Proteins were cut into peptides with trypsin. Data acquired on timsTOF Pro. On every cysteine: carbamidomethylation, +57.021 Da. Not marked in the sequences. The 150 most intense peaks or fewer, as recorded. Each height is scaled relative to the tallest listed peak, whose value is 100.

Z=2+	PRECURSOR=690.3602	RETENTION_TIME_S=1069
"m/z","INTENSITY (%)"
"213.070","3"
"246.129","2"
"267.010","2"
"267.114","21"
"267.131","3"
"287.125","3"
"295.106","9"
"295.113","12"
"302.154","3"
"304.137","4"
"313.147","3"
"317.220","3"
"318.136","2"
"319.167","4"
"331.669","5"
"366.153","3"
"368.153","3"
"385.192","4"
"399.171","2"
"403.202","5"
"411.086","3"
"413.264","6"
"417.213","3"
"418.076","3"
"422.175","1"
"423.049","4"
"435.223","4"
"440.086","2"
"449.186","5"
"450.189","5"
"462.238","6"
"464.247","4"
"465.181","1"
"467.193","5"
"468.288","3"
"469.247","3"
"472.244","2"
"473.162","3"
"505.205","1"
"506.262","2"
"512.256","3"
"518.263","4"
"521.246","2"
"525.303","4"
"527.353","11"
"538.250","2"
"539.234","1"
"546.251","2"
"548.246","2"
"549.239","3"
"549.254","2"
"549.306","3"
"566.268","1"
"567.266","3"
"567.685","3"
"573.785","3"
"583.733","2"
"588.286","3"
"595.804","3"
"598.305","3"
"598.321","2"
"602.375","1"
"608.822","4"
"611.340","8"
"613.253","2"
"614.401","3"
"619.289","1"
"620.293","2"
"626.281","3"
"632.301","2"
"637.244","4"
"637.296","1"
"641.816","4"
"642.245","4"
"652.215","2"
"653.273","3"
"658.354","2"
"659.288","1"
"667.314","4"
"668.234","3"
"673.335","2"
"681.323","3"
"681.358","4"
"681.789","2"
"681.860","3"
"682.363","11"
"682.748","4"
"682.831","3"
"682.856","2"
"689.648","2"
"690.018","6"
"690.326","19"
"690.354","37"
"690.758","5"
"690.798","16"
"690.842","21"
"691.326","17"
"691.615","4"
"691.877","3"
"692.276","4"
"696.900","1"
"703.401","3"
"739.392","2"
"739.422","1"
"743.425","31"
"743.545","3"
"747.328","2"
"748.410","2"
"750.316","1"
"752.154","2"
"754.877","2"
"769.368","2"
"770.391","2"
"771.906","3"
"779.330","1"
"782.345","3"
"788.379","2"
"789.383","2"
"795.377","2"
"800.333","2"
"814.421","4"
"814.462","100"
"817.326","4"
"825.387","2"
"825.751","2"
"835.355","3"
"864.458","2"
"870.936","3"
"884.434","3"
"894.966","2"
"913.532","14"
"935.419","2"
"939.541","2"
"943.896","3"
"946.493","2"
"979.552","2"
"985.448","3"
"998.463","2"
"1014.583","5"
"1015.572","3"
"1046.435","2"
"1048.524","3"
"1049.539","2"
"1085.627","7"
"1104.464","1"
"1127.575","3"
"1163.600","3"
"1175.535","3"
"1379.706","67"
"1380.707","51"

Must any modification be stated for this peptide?
Nope.

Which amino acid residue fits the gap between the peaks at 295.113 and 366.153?
That is a gap of 71.040, so it matches alanine (A) (residue mass 71.037).

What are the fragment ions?
y3 = 317.22, y5 = 527.35, y7 = 743.43, y8 = 814.46, y9 = 913.53, y10 = 1014.58, y11 = 1085.63, y12^2 = 608.82, b2 = 295.11, b3 = 366.15, b4 = 467.19, b5 = 566.27, b6 = 637.30, b4-18 = 449.19, b5-18 = 548.25, b6-18 = 619.29, b8-18 = 835.36, a2 = 267.11, precursor-18^2 = 681.36, internal MATV = 403.20, precursor-18^2 M+1 = 681.86

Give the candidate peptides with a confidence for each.
YMATVAESPLLGK (90%)

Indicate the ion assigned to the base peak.
m/z 814.462 is assigned as y8, that is, the last 8 residues (AESPLLGK), charge 1+.

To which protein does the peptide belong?
P-type Ca(2+) transporter (Amuc_0218, B2UMB2), residues 435 to 447.

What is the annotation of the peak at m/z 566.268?
Identity of m/z 566.268: b5 - the first 5 residues (YMATV), charge 1+.